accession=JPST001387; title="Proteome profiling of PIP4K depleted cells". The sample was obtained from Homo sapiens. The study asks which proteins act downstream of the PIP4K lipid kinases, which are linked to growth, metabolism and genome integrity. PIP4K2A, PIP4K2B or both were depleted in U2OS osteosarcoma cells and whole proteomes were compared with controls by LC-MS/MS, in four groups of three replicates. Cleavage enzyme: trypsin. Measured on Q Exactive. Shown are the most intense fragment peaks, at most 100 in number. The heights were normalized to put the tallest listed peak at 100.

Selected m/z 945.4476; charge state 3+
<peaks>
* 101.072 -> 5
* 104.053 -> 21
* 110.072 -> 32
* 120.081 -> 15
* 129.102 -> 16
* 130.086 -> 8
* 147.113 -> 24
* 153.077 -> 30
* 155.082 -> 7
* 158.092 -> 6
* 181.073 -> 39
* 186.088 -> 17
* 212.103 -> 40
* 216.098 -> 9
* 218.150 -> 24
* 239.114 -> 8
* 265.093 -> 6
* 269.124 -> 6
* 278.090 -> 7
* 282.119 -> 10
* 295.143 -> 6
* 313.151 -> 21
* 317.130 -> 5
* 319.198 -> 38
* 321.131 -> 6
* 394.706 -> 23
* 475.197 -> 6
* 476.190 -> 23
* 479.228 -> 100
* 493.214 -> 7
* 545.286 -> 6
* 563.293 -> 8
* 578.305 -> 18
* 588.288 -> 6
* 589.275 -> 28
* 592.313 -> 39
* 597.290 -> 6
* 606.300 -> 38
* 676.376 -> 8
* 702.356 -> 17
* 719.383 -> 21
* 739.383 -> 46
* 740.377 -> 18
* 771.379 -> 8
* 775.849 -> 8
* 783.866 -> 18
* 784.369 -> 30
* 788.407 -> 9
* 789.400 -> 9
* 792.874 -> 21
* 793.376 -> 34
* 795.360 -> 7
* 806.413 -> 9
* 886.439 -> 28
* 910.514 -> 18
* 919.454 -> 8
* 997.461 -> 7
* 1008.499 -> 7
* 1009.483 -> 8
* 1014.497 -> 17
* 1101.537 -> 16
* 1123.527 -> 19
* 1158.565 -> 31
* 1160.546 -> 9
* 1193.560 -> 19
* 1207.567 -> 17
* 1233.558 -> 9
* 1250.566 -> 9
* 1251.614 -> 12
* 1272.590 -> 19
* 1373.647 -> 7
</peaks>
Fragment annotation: 147.113: y1+, 218.150: y2+, 319.198: y3+, 479.228: y4+, 592.313: y5+, 739.383: y6+, 886.439: y7+, 1014.497: y8+, 1101.537: y9+, 1158.565: y10+, 1272.590: y11+, 1373.647: y12+, 792.874: y14++, 181.073: b1+, 282.119: b2+, 493.214: b5+, 606.300: b6+, 719.383: b7+, 806.413: b8+, 1008.499: b10+, 1193.560: b12+, 597.290: b12++, 129.102: y1-H2O+, 130.086: y1-NH3+, 783.866: y14-H2O++, 784.369: y14-NH3++, 321.131: b3-H2O+, 475.197: b5-H2O+, 588.288: b6-H2O+, 788.407: b8-H2O+, 394.706: b8-H2O++, 919.454: b9-H2O+, 1233.558: b13-NH3+, 153.077: a1+, 578.305: a6+, 155.082: int(GP), 158.092: int(AN-CO), 186.088: int(AN), 212.103: int(PN), 216.098: int(NT), 269.124: int(GPN), 295.143: int(FF), 313.151: int(PNT), 317.130: int(MAN), 101.072: immonium Q, 104.053: immonium M, 110.072: immonium H, 120.081: immonium F, 793.376: y14++ iso1
Candidate peptides:
* [+43.0058]-HTGPGILSMANAGPNTNGSQFFIC[+57.0215]TAK (prob. 0.85)
Modifications: carbamylation on the N-terminus and carbamidomethylation on C24
Formula: C121H188N36O39S2
Mass error: -2.3 ppm
Bonds covered: 21 of 26
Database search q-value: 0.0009
From protein: Peptidyl-prolyl cis-trans isomerase A (PPIA, P62937)
Protein positions: 92-118
Organism: Homo sapiens
Measured neutral mass: 2833.321 Da
Residues the ladder does not order: G3-G5, M9-A10, N11-A12, P14-N15